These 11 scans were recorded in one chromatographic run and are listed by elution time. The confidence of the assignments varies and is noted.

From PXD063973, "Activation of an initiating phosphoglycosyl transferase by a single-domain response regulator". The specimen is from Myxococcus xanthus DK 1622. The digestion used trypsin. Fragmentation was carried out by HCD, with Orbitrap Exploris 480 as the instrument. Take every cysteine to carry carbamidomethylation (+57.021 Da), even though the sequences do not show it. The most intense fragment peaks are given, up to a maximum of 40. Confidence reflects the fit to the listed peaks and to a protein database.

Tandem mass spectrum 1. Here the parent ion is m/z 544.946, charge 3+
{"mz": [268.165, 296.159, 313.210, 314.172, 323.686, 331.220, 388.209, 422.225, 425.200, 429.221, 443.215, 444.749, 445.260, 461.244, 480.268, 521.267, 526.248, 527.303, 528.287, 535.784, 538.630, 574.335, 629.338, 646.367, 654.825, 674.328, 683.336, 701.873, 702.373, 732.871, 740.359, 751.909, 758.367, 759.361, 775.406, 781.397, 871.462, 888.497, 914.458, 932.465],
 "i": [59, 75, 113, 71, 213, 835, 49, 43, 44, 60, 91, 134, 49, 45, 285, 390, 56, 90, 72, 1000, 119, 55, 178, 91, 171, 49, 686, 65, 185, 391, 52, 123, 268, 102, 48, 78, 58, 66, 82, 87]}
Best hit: APVGPGGAKDAFE(me)TSSK
Posterior probability: 15%
Other candidates: APVGPGGAK(me)DAFETSSK (15%); APVGPGGAKD(me)AFETSSK (5%); something else (65%)
Peak annotations (best match):
* 268.165 = b3
* 422.225 = y4
* 461.244 = b11^2
* 521.267 = y16^3
* 654.825 = y13^2
* 674.328 = y14-18^2
* 683.336 = y14^2
* 732.871 = y15^2
* 781.397 = y16^2

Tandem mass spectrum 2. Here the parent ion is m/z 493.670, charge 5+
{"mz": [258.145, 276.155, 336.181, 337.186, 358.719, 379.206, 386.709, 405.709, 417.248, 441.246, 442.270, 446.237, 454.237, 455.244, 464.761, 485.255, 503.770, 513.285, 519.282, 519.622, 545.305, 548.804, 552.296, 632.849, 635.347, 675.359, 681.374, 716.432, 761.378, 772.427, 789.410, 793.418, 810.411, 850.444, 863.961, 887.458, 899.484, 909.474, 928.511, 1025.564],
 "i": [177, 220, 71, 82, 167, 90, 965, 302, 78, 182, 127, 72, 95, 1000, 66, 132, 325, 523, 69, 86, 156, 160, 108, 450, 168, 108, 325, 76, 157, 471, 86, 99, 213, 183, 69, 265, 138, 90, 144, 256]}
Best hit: KHASLTGDVPPPPAAPPDVK(me)AEQK
Posterior probability: 30%
Other candidates: KHASLTGDVPPPPAAPPDVKAE(me)QK (10%); something else (60%)
Peak annotations (best match):
* 258.145 = y2-17
* 336.181 = b10^3
* 337.186 = int PPAA
* 358.719 = y6^2
* 405.709 = b8^2
* 446.237 = b9-18^2
* 455.244 = b9^2
* 464.761 = y8^2
* 503.770 = b10^2
* 513.285 = y9^2
* 548.804 = y10^2
* 552.296 = b11^2
* 632.849 = y12^2
* 681.374 = y13^2
* 716.432 = y6
* 810.411 = b8
* 909.474 = b9
* 928.511 = y8
* 1025.564 = y9

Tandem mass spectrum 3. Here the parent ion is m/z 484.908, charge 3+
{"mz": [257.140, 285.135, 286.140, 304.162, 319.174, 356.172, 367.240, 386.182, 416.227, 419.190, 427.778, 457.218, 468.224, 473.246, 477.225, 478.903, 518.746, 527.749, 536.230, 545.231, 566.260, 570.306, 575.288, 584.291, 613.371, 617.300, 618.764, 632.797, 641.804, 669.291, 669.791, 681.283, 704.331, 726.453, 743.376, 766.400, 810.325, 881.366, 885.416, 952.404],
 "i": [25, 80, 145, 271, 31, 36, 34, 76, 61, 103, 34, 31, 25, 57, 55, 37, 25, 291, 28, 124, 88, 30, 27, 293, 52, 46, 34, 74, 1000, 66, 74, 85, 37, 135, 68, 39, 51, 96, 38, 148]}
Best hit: not identified

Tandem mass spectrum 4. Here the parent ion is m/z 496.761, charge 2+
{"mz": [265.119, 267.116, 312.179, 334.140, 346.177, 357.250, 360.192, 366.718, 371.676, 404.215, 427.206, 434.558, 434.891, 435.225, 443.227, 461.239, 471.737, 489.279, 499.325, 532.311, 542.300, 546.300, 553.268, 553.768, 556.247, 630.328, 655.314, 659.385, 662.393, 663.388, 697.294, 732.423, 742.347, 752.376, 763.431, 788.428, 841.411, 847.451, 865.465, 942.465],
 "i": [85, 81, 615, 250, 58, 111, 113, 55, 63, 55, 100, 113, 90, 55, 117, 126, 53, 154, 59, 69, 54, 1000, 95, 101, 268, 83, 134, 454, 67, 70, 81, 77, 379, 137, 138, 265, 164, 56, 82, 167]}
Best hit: GFEIGGGSIR
Posterior probability: 90%
Peak annotations:
* 334.140 = b3
* 489.279 = y5
* 546.300 = y6
* 659.385 = y7
* 788.428 = y8

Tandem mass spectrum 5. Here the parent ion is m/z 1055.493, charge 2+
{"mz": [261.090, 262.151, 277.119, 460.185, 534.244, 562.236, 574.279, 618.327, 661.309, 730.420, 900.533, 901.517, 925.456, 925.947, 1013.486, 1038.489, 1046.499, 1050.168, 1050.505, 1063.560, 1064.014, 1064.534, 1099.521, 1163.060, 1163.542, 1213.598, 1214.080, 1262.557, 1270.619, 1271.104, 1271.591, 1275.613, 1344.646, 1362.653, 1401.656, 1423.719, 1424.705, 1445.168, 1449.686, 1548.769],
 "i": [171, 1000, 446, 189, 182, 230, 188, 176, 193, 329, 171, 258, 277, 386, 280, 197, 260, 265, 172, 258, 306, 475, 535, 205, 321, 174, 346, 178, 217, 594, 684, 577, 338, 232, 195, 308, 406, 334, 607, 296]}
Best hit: MEMGLVSSPAPVSEVGSGPEK with a sodium ion in place of a proton (+21.982 Da); the site is not settled
Posterior probability: 40%
Other candidates: something else (60%)
Peak annotations:
* 261.090 = b2
* 534.244 = a5
* 562.236 = b5
* 574.279 = y6
* 661.309 = b6
* 925.456 = y19^2
* 1046.499 = prec-18^2
* 1275.613 = y13
* 1344.646 = y14-18
* 1362.653 = y14
* 1449.686 = y15
* 1548.769 = y16

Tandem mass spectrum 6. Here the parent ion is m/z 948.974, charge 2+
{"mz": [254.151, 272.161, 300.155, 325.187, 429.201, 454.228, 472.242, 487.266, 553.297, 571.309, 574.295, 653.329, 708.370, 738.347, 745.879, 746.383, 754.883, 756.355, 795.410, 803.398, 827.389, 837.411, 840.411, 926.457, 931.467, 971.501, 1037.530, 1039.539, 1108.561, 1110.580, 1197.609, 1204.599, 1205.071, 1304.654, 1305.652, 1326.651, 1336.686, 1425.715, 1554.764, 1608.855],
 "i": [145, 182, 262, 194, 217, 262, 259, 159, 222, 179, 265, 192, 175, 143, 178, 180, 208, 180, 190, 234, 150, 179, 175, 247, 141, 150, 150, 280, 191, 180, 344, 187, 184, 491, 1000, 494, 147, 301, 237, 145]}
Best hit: LGTAEVESALVAHETVAEA
Posterior probability: 90%
Peak annotations:
* 254.151 = b3-18
* 272.161 = b3
* 300.155 = int AEV
* 325.187 = b4-18
* 454.228 = b5-18
* 472.242 = b5
* 553.297 = b6-18
* 571.309 = b6
* 738.347 = y7-18
* 745.879 = b15-18^2
* 746.383 = b15-18^2 iso1
* 754.883 = b15^2
* 756.355 = y7
* 795.410 = b16-18^2
* 827.389 = y8
* 840.411 = b9-18
* 926.457 = y9
* 971.501 = b10
* 1039.539 = y10
* 1110.580 = y11
* 1197.609 = y12
* 1326.651 = y13
* 1425.715 = y14
* 1554.764 = y15

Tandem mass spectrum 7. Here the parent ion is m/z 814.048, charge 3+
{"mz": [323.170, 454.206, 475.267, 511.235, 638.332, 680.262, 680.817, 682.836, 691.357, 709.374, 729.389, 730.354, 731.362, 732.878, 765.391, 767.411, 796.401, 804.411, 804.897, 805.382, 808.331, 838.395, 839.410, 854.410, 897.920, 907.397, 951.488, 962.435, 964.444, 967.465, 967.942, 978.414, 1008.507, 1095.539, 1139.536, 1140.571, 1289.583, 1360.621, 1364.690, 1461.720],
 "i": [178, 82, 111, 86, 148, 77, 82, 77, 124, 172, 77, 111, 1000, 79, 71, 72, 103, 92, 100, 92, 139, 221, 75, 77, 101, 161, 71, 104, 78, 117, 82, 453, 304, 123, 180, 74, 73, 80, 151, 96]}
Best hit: CPMYQQVAPPQMGLEAYATQR via the M+1 peak
Posterior probability: 99%
Peak annotations:
* 323.170 = int PPQ
* 475.267 = y4
* 511.235 = int PPQMG
* 638.332 = y5
* 680.262 = b5
* 682.836 = y12^2
* 691.357 = y6-18
* 709.374 = y6
* 731.362 = y13^2
* 838.395 = y7
* 907.397 = b7
* 951.488 = y8
* 978.414 = b8
* 1008.507 = y9
* 1139.536 = y10
* 1364.690 = y12
* 1461.720 = y13

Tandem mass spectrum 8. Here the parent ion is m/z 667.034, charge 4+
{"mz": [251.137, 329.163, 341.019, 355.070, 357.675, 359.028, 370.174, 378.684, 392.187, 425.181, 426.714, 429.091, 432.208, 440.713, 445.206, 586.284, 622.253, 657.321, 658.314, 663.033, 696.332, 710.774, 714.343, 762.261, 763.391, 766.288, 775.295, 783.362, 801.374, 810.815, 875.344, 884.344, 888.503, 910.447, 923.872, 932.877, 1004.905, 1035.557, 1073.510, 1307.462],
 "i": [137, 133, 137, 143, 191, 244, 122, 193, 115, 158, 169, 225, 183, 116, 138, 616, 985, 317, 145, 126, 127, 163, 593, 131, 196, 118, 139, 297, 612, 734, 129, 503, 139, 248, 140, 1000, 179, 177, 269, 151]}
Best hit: KTDSPGAGSPFAEISDDDIDNLFSE and a calcium ion in place of two protons (+37.947 Da), position not fixed by the fragments
Posterior probability: 40%
Other candidates: something else (60%)
Peak annotations:
* 329.163 = b7^2
* 357.675 = b8^2
* 370.174 = int PGAGS
* 392.187 = b9-18^2
* 432.208 = b4
* 440.713 = b10-18^2
* 445.206 = int PFAE
* 586.284 = b6
* 657.321 = b7
* 696.332 = b8-18
* 714.343 = b8
* 762.261 = y6
* 783.362 = b9-18
* 801.374 = b9
* 875.344 = y7
* 1307.462 = y11

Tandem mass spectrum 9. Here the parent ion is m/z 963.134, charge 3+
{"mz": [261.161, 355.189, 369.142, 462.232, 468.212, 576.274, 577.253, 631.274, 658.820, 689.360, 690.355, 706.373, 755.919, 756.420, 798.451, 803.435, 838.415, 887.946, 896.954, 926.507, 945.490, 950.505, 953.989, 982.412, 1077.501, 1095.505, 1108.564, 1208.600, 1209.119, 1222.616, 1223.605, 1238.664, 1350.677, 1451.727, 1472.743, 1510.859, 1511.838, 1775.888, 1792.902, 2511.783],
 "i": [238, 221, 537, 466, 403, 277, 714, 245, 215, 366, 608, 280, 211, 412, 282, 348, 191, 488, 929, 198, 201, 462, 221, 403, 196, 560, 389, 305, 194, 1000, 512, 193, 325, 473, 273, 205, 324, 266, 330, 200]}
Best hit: EQEVYFGEIPLMTQNGTFIIN(deam)GTER
Posterior probability: 85%
Other candidates: something else (15%)
Peak annotations:
* 261.161 = int FI
* 369.142 = b3-18
* 462.232 = y4
* 468.212 = b4-18
* 577.253 = y5
* 631.274 = b5-18
* 690.355 = y6
* 803.435 = y7
* 887.946 = y16-18^2
* 896.954 = y16^2
* 950.505 = y8
* 982.412 = b8
* 1077.501 = b9-18
* 1095.505 = b9
* 1108.564 = y10
* 1222.616 = y11
* 1350.677 = y12
* 1451.727 = y13
* 1775.888 = y16-17
* 1792.902 = y16

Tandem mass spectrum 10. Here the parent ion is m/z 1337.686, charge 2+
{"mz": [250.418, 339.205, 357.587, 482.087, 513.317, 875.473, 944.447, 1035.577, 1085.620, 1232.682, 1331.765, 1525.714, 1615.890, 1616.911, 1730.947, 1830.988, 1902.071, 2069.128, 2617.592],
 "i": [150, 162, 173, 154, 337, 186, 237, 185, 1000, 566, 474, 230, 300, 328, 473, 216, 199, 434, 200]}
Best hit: AGQSDFPAAVN(deam)GQVVFPLSQFPQLR
Posterior probability: 90%
Peak annotations:
* 339.205 = int PQL
* 513.317 = y4
* 875.473 = y7
* 944.447 = b10
* 1085.620 = y9
* 1232.682 = y10
* 1331.765 = y11
* 1615.890 = y14
* 1730.947 = y15
* 2069.128 = y19

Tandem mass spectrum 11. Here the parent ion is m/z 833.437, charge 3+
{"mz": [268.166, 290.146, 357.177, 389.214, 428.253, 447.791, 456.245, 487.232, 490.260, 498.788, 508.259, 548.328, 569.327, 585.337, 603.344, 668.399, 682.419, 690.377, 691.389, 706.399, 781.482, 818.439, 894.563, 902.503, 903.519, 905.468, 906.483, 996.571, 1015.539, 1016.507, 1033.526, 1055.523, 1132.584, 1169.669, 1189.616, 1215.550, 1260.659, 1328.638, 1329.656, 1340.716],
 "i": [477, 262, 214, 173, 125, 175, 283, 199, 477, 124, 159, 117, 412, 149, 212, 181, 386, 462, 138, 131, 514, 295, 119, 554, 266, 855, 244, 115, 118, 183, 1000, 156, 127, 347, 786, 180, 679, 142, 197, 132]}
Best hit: AYDQIIHDVCLPGLPVVFAVDR via the M+1 peak
Posterior probability: 90%
Peak annotations:
* 290.146 = y2
* 389.214 = y3
* 585.337 = y11^2
* 902.503 = y8
* 1055.523 = b9
* 1169.669 = y11
* 1215.550 = b10
* 1328.638 = b11